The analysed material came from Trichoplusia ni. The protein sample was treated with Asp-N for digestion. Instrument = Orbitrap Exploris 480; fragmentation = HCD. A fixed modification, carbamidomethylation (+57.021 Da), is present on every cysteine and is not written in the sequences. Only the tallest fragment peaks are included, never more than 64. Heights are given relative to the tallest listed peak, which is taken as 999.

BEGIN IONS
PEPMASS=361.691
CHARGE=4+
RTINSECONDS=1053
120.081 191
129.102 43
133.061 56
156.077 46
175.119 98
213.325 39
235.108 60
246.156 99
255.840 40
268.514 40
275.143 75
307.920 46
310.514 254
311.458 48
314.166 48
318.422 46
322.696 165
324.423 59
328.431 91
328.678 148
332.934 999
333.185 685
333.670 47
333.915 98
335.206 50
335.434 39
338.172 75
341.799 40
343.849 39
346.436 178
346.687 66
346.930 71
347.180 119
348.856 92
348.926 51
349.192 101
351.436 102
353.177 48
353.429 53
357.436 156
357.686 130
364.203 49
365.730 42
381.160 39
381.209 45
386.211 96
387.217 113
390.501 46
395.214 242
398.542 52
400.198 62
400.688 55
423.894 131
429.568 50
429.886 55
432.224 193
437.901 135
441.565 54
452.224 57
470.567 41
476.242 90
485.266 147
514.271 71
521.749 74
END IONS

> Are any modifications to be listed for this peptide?
The answer is no.

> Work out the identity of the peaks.
y1: 175.12
y2: 246.16
y7(3+): 310.51
y5(2+): 322.70
y10(4+): 332.93
y10(4+) iso1: 333.19
y8(3+): 348.86
y8(3+) iso1: 349.19
precursor-NH3(4+): 357.44
precursor-NH3(4+) iso1: 357.69
y6(2+): 387.22
b3: 400.20
b6(2+): 400.69
y4-NH3: 514.27
b8(2+): 521.75

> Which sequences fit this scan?
- DQRDRELERAR - very high